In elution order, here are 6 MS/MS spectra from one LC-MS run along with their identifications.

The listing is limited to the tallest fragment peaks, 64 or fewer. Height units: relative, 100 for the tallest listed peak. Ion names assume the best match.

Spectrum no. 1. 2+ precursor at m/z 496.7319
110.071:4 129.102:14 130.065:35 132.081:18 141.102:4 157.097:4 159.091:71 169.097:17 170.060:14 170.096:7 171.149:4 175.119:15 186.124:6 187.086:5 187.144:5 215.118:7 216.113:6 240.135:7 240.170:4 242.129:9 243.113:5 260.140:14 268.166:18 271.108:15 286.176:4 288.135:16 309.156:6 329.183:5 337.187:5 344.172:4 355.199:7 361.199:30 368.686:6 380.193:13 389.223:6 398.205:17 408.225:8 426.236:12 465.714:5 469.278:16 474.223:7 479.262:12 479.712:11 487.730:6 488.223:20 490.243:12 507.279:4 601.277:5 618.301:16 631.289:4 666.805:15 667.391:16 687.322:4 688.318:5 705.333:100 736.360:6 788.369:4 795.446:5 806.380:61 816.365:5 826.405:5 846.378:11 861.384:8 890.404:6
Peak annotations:
175.12	y1+
361.20	y2+
490.24	y3+
618.30	y4+
705.33	y5+
806.38	y6+
288.14	b2+
344.17	y2-NH3+
601.28	y4-NH3+
687.32	y5-H2O+
788.37	y6-H2O+
260.14	a2+
487.73	precursor-H2O++
488.22	precursor-NH3++
159.09	imm. W
Match: WTSQEWR
Match confidence: 0.99
Mods: none | Formula: C45H61N13O13 | Calculated mass: 991.4512 Da

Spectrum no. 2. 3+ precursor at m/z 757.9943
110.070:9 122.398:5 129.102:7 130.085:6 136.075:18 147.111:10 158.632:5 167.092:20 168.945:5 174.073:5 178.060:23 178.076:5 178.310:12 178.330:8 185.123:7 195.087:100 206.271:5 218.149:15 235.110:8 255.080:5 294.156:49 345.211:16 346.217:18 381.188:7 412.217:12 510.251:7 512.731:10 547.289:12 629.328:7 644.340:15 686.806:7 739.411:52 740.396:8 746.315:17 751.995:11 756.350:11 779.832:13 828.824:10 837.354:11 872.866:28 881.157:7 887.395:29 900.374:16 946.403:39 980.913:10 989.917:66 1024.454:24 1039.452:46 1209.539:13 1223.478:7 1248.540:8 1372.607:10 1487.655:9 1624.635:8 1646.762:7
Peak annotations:
147.11	y1+
218.15	y2+
756.35	y7+
887.40	y8+
1024.45	y9+
512.73	y9++
1209.54	y11+
1372.61	y12+
686.81	y12++
779.83	y14++
837.35	y15++
872.87	y16++
989.92	y18++
1039.45	y19++
195.09	b2+
294.16	b3+
381.19	b4+
900.37	b9+
1248.54	b12+
946.40	b18++
129.10	y1-H2O+
130.09	y1-NH3+
828.82	y15-NH3++
980.91	y18-H2O++
510.25	b5-H2O+
167.09	a2+
752.00	precursor-H2O+++
235.11	internal SF
110.07	imm. H
136.08	imm. Y
Match: GHVSFADADYNAHMSNSSYAK
Match confidence: 0.99
Mods: none | Formula: C97H138N28O34S | Calculated mass: 2270.9651 Da

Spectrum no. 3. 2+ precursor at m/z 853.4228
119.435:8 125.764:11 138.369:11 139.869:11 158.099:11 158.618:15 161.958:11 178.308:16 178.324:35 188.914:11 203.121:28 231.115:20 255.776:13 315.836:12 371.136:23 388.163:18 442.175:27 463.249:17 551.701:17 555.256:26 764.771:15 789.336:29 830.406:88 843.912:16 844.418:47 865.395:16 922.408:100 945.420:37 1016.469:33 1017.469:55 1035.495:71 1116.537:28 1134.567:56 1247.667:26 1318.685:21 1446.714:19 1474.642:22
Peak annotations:
463.25	y5+
865.40	y9+
922.41	y10+
1035.50	y11+
1134.57	y12+
1247.67	y13+
1318.69	y14+
388.16	b3+
1017.47	y11-H2O+
1116.54	y12-H2O+
371.14	b3-NH3+
442.18	b4-NH3+
555.26	b5-NH3+
844.42	precursor-H2O++
Match: QMQALVLGSEADSGTAK
Match confidence: 0.90
Mods: none | Formula: C70H120N20O27S | Calculated mass: 1704.8352 Da

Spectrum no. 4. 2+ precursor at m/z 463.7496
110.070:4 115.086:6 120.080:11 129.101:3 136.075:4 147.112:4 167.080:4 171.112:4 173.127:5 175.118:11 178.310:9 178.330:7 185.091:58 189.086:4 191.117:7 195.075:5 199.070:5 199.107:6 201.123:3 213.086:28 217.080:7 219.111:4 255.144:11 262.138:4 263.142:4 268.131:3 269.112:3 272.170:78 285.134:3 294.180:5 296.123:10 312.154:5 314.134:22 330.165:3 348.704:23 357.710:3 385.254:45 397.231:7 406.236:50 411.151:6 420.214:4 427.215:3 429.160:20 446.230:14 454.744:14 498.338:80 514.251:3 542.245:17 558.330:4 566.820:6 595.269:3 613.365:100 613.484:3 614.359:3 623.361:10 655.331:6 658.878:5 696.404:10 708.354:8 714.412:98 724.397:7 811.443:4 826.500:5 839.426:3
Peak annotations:
175.12	y1+
272.17	y2+
385.25	y3+
498.34	y4+
613.37	y5+
714.41	y6+
357.71	y6++
406.24	y7++
213.09	b2+
314.13	b3+
429.16	b4+
542.25	b5+
655.33	b6+
255.14	y2-NH3+
696.40	y6-H2O+
348.70	y6-H2O++
397.23	y7-H2O++
195.08	b2-H2O+
296.12	b3-H2O+
411.15	b4-H2O+
185.09	a2+
514.25	a5+
454.74	precursor-H2O++
171.11	internal PT-CO
189.09	internal TD-CO
199.07	internal TD-H2O
199.11	internal PT
217.08	internal TD
312.15	internal TDL-H2O
330.17	internal TDL
427.22	internal PTDL
Match: DPTDLIPR
Match confidence: 0.99
Mods: none | Formula: C40H67N11O14 | Calculated mass: 925.4869 Da

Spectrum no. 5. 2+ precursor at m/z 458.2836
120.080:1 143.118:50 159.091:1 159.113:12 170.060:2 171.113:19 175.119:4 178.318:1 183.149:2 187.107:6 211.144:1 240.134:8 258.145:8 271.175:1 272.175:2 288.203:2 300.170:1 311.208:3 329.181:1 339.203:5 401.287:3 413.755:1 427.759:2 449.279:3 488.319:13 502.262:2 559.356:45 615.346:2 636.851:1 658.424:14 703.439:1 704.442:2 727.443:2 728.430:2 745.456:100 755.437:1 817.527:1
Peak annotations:
175.12	y1+
288.20	y2+
401.29	y3+
488.32	y4+
559.36	y5+
658.42	y6+
745.46	y7+
171.11	b2+
258.15	b3+
271.18	y2-NH3+
727.44	y7-H2O+
728.43	y7-NH3+
240.13	b3-H2O+
339.20	b4-H2O+
143.12	a2+
449.28	precursor-H2O++
159.11	internal VS-CO
187.11	internal VS
Match: AVSVASLLR
Match confidence: 0.99
Mods: none | Formula: C40H74N12O12 | Calculated mass: 914.5549 Da

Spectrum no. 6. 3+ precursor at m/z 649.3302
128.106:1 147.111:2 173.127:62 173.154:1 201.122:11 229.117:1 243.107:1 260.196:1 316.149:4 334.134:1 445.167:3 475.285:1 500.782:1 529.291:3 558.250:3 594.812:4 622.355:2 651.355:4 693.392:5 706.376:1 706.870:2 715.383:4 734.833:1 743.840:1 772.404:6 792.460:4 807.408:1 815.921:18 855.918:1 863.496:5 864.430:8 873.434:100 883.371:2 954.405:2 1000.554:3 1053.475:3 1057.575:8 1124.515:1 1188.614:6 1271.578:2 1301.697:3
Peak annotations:
147.11	y1+
260.20	y2+
475.29	y4+
622.36	y5+
693.39	y6+
792.46	y7+
863.50	y8+
1000.55	y9+
500.78	y9++
1057.58	y10+
529.29	y10++
1188.61	y11+
594.81	y11++
1301.70	y12+
651.36	y12++
715.38	y13++
772.40	y14++
815.92	y15++
873.43	y16++
201.12	b2+
316.15	b3+
706.38	y13-H2O++
706.87	y13-NH3++
807.41	y15-NH3++
864.43	y16-H2O++
173.13	a2+
229.12	internal ID
243.11	internal NQ
445.17	internal DSNQ
Match: SIDSNQLMGHAVAFNTIK
Match confidence: 0.99
Mods: none | Formula: C84H136N24O27S | Calculated mass: 1944.9727 Da

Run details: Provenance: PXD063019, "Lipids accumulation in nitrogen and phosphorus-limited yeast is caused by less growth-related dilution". The study's record names Yarrowia lipolytica and Rhodotorula toruloides. Sample conditions: strain: IFO0880; material: cells; method: label-free data-dependent acquisition, Orbitrap Fusion Lumos. The proteins had been digested by trypsin. Precursors were fragmented using HCD.